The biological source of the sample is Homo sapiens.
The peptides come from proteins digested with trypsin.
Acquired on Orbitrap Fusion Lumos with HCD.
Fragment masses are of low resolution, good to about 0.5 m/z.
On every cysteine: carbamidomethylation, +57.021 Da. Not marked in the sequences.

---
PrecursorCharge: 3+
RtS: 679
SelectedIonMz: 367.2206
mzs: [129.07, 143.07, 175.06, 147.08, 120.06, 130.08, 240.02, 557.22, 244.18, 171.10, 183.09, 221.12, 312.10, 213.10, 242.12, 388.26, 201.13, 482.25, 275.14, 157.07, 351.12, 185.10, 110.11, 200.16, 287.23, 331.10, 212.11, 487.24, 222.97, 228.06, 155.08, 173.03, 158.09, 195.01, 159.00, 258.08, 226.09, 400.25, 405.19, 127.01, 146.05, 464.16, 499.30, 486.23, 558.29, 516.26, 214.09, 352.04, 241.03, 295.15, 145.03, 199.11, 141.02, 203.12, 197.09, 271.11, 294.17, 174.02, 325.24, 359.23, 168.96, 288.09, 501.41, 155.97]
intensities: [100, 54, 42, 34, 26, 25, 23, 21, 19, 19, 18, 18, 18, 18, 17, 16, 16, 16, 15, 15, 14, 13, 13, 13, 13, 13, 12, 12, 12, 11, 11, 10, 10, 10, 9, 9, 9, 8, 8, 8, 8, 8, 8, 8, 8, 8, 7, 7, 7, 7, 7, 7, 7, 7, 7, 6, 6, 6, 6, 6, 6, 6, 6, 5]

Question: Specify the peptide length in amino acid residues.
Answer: Peptide length = 10 residues.

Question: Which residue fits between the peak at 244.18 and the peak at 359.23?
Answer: The interval measures 115.05 and matches aspartate (D), residue mass 115.03.

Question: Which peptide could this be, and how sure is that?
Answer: KQGIVKSDPK 90%; else KEELLQALR 5%
More than one sequence is compatible with the scan.

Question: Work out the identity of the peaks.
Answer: 129.07 = y1-H2O or b2++, 147.08 = y1, 244.18 = y2, 359.23 = y3

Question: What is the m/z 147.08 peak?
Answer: The peak at m/z 147.08 is the ion y1, which here means the last residue (K), charge 1+.

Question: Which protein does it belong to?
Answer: ADP-ribosylation factor-binding protein GGA1 (GGA1, Q9UJY5), residues 141 to 150.

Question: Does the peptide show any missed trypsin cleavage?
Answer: 2, after K1 and K6.

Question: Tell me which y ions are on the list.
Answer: y1, y2 and y3.